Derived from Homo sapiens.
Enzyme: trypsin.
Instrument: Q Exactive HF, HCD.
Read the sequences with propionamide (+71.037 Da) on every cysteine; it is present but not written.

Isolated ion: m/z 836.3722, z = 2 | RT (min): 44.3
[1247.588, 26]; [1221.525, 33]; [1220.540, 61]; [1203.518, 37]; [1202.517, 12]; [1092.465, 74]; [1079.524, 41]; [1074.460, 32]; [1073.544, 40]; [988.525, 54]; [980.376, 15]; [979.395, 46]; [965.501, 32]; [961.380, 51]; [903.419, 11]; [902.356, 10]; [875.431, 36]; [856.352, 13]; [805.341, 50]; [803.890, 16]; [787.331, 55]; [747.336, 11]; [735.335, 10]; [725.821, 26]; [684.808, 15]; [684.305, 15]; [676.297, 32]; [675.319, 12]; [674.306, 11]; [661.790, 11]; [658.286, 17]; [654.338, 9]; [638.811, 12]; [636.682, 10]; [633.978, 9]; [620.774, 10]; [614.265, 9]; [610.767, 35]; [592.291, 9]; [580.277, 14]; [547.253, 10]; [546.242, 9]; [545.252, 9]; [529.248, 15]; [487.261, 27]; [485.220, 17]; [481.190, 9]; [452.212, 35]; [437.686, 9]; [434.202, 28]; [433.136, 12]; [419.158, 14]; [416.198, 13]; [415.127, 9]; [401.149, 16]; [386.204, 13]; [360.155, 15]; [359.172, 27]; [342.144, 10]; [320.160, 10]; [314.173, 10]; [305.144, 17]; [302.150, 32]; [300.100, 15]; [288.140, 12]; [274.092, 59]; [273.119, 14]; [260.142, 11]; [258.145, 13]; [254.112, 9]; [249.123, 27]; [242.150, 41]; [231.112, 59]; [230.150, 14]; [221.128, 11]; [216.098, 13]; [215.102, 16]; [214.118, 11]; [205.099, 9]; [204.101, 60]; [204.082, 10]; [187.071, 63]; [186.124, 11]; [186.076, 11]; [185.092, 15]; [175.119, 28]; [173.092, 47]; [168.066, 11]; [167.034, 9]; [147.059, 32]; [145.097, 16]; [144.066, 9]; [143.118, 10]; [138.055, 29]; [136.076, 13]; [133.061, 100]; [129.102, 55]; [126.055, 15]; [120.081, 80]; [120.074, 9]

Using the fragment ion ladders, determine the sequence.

Given a precursor m/z of 836.3722 and a charge of 2+, the neutral mass equals 1670.730 Da.

From a start of water plus a proton (19.018), the y ions read from the C-terminal end:
y1 133.061: +114.043 = N
y2 204.101: +71.040 = A
y3 305.144: +101.043 = T
y4 452.212: +147.068 = F
y5 580.277: +128.065 = Q
From the final y ion to the full peptide (MH+): 1091.46 = a gap of unknown composition

From a start of one proton (1.007), the b ions read from the N-terminal end:
b ion 187.071: +186.064 = a mass that would fit W, or A + D, or E + G
b ion 419.158: +232.087 = a mass that would fit M + T
b ion 547.253: +128.095 = K
b ion 676.297: +129.044 = E
b ion 805.341: +129.044 = E
b ion 979.395: +174.054 = C(+71.04)
b ion 1092.465: +113.070 = L/I
b ion 1220.540: +128.075 = Q

Together the steps give [186.064][232.087]KEECLQFTAN, with each open stretch written as its mass. Read L as L or I.

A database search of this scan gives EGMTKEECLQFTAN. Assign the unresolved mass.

186.064: EG, 186.064 by calculation
232.087: MT, 232.088 by calculation
Calculated mass 1670.728 Da; observed 1670.730 Da.

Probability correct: 0.99
Fragment assignments: 133.061 (y1), 204.101 (y2), 305.144 (y3), 452.212 (y4), 580.277 (y5), 187.071 (b2), 419.158 (b4), 547.253 (b5), 676.297 (b6), 805.341 (b7), 979.395 (b8), 1092.465 (b9), 1220.540 (b10), 610.767 (b10++), 684.305 (b11++), 434.202 (y4-H2O), 300.100 (b3-H2O), 401.149 (b4-H2O), 529.248 (b5-H2O), 658.286 (b6-H2O), 787.331 (b7-H2O), 961.380 (b8-H2O), 481.190 (b8-H2O++), 1074.460 (b9-H2O), 1202.517 (b10-H2O), 1203.518 (b10-NH3), 725.821 (b12-H2O++), 145.097 (internal-TA-CO), 173.092 (internal-TA), 221.128 (internal-FT-CO), 230.150 (internal-TK), 231.112 (internal-FT-H2O), 242.150 (internal-LQ), 249.123 (internal-FT), 258.145 (internal-KE), 260.142 (internal-CL-CO), 288.140 (internal-CL), 302.150 (internal-FTA-H2O), 320.160 (internal-FTA), 415.127 (internal-EEC-H2O), 416.198 (internal-CLQ), 433.136 (internal-EEC), 120.081 (imm(F)), 684.808 (b11++ 13C)